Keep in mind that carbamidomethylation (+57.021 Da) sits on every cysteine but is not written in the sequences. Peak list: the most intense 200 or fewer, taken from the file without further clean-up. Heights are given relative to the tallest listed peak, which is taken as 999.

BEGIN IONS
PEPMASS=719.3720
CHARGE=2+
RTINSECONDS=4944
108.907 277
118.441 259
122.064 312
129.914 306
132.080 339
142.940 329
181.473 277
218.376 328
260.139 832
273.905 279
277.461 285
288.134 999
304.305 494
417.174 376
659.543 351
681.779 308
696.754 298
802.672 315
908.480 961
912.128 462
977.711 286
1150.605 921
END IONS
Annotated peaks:
| m/z | ion |
|---|---|
| 260.139 | a2 |
| 288.134 | b2 |
| 417.174 | b3 |
| 908.480 | y7 |
| 1150.605 | y9 |
Proposed sequence: TWELSLYELQR
Confidence in the match: 0.90
Chemical formula: C66H100N16O20 | Monoisotopic mass: 1436.7300 Da | Mass error: -0.4 ppm | Share of listed intensity explained: 43% | Stretches of unproven order: T1-W2, S5-R11

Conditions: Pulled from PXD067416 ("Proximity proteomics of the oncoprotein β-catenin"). Origin (species): Homo sapiens. Conditions of this sample: strain: HEK293T; material: cells, streptavidin pull-down of biotinylated proteins; treatment: biotin; dose: 500 µM biotin; time: 0.5 h biotin labelling; medium: DMEM with 10% fetal bovine serum. Digestion was done with trypsin. The peptide ions were fragmented by HCD; the mass spectrometer was LTQ Orbitrap Velos.